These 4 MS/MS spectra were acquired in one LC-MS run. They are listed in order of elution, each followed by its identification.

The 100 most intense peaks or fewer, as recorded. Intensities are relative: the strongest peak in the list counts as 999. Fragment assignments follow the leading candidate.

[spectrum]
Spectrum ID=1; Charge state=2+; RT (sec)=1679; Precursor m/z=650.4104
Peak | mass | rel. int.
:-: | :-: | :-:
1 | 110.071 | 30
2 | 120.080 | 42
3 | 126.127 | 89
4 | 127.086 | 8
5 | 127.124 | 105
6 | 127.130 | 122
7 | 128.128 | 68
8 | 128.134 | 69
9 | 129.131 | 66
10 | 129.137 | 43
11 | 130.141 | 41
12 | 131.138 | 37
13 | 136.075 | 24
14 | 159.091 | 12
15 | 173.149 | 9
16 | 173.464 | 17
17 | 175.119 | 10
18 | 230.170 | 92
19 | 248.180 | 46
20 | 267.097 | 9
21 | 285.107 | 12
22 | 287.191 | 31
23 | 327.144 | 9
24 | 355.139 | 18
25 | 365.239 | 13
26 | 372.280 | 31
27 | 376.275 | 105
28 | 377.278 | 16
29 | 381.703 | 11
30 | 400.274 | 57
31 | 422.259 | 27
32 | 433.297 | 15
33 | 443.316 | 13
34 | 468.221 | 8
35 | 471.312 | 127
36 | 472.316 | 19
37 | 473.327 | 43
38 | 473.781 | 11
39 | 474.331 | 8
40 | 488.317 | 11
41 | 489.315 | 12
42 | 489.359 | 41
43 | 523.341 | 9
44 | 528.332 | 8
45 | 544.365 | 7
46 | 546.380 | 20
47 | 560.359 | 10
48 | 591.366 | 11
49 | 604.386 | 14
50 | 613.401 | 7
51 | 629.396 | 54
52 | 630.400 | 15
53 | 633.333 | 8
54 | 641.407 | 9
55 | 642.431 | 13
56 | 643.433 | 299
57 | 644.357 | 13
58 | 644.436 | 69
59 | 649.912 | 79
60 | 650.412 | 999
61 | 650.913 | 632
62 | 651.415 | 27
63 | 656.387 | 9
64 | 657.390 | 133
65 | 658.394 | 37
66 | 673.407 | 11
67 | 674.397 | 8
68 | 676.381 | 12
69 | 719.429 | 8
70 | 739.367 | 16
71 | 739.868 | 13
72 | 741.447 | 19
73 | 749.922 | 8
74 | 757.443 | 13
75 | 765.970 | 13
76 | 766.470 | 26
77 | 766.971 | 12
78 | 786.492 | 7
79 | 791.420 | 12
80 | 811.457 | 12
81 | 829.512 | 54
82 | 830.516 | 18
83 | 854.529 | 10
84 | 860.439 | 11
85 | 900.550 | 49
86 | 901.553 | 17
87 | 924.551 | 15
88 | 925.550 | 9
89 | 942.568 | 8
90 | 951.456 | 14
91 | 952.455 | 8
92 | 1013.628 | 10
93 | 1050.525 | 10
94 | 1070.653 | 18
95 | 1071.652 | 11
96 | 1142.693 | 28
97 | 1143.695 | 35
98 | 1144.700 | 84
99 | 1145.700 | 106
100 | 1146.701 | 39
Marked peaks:
376.275 y1+
489.359 y2+
546.380 y3+
643.433 y4+
829.512 y5+
900.550 y6+
1013.628 y7+
287.191 b1+
400.274 b2+
471.312 b3+
657.390 b4+
811.457 b6+
924.551 b7+
372.280 a2+
443.316 a3+
629.396 a4+
641.407 parent-H2O++
650.412 parent++
159.091 W immonium
230.170 tag ion
126.127 reporter ion
127.124 reporter ion
127.130 reporter ion
128.128 reporter ion
128.134 reporter ion
129.131 reporter ion
129.137 reporter ion
130.141 reporter ion
131.138 reporter ion
377.278 y1+ 13C
472.316 b3+ 13C
630.400 a4+ 13C
644.436 y4+ 13C
650.913 parent++ 13C
651.415 parent++ 13C2
658.394 b4+ 13C
830.516 y5+ 13C
901.553 y6+ 13C
925.550 b7+ 13C
Leading candidate: (tmt)-GIAWPGLK(tmt) (high)
Monoisotopic mass: 1298.8116 Da
Precursor mass error: -4.1 ppm
Intensity explained: 76%
Organism: Chaetomium thermophilum

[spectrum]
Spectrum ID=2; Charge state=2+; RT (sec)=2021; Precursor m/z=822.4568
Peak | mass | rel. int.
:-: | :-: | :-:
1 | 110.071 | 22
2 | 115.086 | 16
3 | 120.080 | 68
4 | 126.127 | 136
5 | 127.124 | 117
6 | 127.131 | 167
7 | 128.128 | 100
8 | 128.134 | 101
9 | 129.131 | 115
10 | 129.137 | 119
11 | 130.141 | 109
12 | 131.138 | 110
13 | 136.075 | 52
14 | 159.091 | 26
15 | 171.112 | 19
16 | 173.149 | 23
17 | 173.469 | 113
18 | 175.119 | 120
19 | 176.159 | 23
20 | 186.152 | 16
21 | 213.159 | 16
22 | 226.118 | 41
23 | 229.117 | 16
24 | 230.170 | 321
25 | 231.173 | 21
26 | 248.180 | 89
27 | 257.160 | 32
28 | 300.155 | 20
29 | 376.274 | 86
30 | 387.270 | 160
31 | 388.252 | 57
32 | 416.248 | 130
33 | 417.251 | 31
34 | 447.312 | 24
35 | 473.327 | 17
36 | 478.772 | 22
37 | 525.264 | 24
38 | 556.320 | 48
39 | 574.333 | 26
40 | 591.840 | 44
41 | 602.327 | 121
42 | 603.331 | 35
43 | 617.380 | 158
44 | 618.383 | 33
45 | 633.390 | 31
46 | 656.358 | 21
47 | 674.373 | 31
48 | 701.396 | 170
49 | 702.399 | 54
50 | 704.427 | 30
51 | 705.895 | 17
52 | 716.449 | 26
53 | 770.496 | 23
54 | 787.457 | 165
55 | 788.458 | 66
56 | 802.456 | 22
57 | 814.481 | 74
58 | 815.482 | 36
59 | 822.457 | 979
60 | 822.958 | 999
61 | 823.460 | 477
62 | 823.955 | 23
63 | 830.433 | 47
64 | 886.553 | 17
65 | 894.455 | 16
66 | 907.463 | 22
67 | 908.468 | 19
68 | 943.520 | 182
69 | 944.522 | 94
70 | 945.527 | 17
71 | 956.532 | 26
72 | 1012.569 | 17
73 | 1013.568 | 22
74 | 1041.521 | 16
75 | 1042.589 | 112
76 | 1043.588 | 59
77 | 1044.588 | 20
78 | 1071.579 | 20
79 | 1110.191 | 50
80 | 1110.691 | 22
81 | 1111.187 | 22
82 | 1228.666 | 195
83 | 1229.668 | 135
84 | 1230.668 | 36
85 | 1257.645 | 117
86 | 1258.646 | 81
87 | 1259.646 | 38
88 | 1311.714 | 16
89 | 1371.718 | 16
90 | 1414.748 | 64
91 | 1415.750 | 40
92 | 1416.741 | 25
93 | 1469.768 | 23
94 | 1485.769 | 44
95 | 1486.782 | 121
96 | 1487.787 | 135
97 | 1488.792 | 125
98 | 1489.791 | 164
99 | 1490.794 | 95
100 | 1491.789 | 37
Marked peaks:
175.119 y1+
387.270 y3+
830.433 y7+
1042.589 y9+
1228.666 y10+
416.248 b1+
602.327 b2+
701.396 b3+
814.481 b4+
943.520 b5+
1071.579 b6+
1257.645 b8+
257.160 y2-NH3+
388.252 a1+
574.333 a2+
1043.588 a6+
822.457 parent++
300.155 internal ADI
159.091 W immonium
230.170 tag ion
126.127 reporter ion
127.124 reporter ion
127.131 reporter ion
128.128 reporter ion
128.134 reporter ion
129.131 reporter ion
129.137 reporter ion
130.141 reporter ion
131.138 reporter ion
231.173 tag ion 13C
417.251 b1+ 13C
603.331 b2+ 13C
702.399 b3+ 13C
815.482 b4+ 13C
822.958 parent++ 13C
823.460 parent++ 13C2
823.955 parent++ 13C3
944.522 b5+ 13C
945.527 b5+ 13C2
1044.588 a6+ 13C
1229.668 y10+ 13C
1230.668 y10+ 13C2
1258.646 b8+ 13C
1259.646 b8+ 13C2
Leading candidate: (tmt)-WWVLEQADIVR (high)
Monoisotopic mass: 1642.9034 Da
Precursor mass error: -2.7 ppm
Intensity explained: 71%
Organism: Chaetomium thermophilum

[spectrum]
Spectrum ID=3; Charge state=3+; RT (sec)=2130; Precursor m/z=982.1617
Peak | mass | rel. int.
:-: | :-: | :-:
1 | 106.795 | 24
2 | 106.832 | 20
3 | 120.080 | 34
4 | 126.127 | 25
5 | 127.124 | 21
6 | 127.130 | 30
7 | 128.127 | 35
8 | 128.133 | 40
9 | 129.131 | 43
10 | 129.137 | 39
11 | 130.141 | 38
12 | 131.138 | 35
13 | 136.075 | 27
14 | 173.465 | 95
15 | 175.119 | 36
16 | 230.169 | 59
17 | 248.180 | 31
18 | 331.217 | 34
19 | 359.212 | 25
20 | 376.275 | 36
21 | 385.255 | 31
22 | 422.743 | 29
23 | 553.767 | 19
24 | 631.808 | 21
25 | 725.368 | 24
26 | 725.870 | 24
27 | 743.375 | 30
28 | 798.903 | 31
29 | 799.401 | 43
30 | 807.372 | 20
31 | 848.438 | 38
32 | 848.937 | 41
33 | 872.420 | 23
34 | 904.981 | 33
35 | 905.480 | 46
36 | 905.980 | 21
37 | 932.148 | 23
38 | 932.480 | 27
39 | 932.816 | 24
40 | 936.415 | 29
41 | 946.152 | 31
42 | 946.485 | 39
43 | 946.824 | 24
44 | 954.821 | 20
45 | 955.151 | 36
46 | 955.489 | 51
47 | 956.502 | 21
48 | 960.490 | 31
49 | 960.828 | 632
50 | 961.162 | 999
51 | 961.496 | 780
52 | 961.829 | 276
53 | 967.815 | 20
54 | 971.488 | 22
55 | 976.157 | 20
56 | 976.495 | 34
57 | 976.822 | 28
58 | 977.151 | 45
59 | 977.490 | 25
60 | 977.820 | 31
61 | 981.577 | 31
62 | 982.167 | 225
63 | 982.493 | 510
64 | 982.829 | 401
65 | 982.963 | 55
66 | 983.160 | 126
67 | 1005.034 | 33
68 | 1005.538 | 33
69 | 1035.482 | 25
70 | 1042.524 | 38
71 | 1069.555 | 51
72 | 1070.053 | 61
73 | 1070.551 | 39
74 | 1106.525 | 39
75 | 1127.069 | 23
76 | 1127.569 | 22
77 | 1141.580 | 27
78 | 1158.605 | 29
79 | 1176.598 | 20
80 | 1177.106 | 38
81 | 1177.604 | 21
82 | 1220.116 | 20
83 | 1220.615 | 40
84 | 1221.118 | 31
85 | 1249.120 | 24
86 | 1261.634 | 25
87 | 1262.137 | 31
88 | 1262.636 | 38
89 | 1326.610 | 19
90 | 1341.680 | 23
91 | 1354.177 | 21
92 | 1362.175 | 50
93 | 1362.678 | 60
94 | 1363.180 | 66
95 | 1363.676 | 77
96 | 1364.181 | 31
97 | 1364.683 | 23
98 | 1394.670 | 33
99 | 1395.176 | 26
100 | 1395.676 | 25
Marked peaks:
175.119 y1+
385.255 y3+
422.743 y7++
1158.605 y10+
1005.034 y18++
1069.555 y19++
1127.069 y20++
1176.598 y21++
1220.116 y22++
359.212 b1+
807.372 b5+
936.415 b6+
1035.482 b7+
1106.525 b8+
1326.610 b10+
1141.580 y10-NH3+
1341.680 y12-NH3+
743.375 b5-CH4SO+
872.420 b6-CH4SO+
971.488 b7-CH4SO+
1042.524 b8-CH4SO+
331.217 a1+
960.828 parent-CH4SO+++
976.157 parent-H2O+++
982.167 parent+++
120.080 F immonium
136.075 Y immonium
230.169 tag ion
126.127 reporter ion
127.124 reporter ion
127.130 reporter ion
128.127 reporter ion
128.133 reporter ion
129.131 reporter ion
129.137 reporter ion
130.141 reporter ion
131.138 reporter ion
961.162 parent-CH4SO+++ 13C
961.496 parent-CH4SO+++ 13C2
961.829 parent-CH4SO+++ 13C3
976.495 parent-H2O+++ 13C
976.822 parent-H2O+++ 13C2
977.151 parent-H2O+++ 13C3
982.493 parent+++ 13C
982.829 parent+++ 13C2
983.160 parent+++ 13C3
1005.538 y18++ 13C
1070.053 y19++ 13C
1070.551 y19++ 13C2
1127.569 y20++ 13C
1177.106 y21++ 13C
1177.604 y21++ 13C2
1220.615 y22++ 13C
1221.118 y22++ 13C2
Leading candidate: (tmt)-EM(ox)SVDEVAYGFLTVANEAMTRPIR (high)
Monoisotopic mass: 2943.4673 Da
Precursor mass error: -1.4 ppm
Intensity explained: 78%
Organism: Chaetomium thermophilum

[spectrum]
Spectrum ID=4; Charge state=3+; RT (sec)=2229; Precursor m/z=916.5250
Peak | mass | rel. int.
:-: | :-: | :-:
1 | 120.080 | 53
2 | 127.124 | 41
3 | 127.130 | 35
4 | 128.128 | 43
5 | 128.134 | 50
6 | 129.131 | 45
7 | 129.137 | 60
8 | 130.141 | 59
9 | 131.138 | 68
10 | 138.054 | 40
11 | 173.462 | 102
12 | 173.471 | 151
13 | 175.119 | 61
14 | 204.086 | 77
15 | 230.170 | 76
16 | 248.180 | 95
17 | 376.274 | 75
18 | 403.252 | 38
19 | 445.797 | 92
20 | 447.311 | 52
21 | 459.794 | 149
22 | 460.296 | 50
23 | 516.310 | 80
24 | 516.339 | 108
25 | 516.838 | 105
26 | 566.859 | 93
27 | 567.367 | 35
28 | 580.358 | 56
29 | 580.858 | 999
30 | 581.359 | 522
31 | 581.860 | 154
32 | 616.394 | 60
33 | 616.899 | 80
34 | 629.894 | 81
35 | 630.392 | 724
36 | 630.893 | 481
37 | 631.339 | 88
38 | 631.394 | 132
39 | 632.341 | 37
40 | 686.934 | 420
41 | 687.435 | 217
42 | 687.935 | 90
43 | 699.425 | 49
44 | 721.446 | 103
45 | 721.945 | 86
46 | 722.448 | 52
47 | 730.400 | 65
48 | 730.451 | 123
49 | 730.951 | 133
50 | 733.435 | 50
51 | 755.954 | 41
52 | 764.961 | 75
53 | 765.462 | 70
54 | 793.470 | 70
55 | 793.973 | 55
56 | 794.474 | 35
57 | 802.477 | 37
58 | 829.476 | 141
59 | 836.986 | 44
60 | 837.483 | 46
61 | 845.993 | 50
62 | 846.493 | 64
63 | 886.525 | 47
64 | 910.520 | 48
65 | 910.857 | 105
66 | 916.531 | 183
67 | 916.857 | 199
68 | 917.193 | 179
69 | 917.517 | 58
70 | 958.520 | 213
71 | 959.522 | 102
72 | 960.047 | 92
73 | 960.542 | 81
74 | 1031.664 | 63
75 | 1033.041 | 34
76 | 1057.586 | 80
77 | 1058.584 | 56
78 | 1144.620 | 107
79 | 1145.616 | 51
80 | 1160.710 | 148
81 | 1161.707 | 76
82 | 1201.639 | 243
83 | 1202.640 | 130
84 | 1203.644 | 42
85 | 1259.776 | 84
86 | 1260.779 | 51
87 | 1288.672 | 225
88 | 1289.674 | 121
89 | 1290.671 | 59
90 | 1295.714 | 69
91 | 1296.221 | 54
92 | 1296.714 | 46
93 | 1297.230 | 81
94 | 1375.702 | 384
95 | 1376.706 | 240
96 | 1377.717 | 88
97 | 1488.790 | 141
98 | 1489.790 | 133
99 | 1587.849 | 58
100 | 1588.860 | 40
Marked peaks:
175.119 y1+
516.310 y4+
631.339 y5+
829.476 y7+
958.520 y8+
1057.586 y9+
1144.620 y10+
1201.639 y11+
1288.672 y12+
1375.702 y13+
1488.790 y14+
1587.849 y15+
403.252 b3++
459.794 b4++
1031.664 b5+
516.339 b5++
1160.710 b6+
580.858 b6++
1259.776 b7+
630.392 b7++
686.934 b8++
730.451 b9++
802.477 b11++
845.993 b12++
960.047 b14++
721.446 b9-H2O++
764.961 b10-H2O++
793.470 b11-H2O++
836.986 b12-H2O++
886.525 b13-H2O++
910.520 parent-H2O+++
230.170 tag ion
127.124 reporter ion
127.130 reporter ion
128.128 reporter ion
128.134 reporter ion
129.131 reporter ion
129.137 reporter ion
130.141 reporter ion
131.138 reporter ion
460.296 b4++ 13C
516.838 b5++ 13C
581.359 b6++ 13C
581.860 b6++ 13C2
630.893 b7++ 13C
631.394 b7++ 13C2
632.341 y5+ 13C
687.435 b8++ 13C
687.935 b8++ 13C2
721.945 b9-H2O++ 13C
722.448 b9-H2O++ 13C2
730.951 b9++ 13C
765.462 b10-H2O++ 13C
793.973 b11-H2O++ 13C
794.474 b11-H2O++ 13C2
837.483 b12-H2O++ 13C
846.493 b12++ 13C
910.857 parent-H2O+++ 13C
959.522 y8+ 13C
960.542 b14++ 13C
1058.584 y9+ 13C
1145.616 y10+ 13C
1161.707 b6+ 13C
1202.640 y11+ 13C
1203.644 y11+ 13C2
1260.779 b7+ 13C
1289.674 y12+ 13C
1290.671 y12+ 13C2
1376.706 y13+ 13C
1377.717 y13+ 13C2
1489.790 y14+ 13C
1588.860 y15+ 13C
Leading candidate: (tmt)-K(tmt)MSLLEVLSSGSVEVVDELVR (high)
Monoisotopic mass: 2746.5556 Da
Precursor mass error: -0.9 ppm
Intensity explained: 81%
Organism: Chaetomium thermophilum

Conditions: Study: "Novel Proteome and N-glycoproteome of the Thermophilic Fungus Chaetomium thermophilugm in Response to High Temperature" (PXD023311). Organism(s): Thermochaetoides thermophila. Conditions of this sample: strain: CGMCC 3.17990; material: mycelium; medium: CCM medium; time: 3 days growth; temperature: 30, 50 and 55 °C mixed in one TMT set; fraction: 13. Protein cleavage by trypsin. Data were collected with HCD fragmentation on Q Exactive Plus.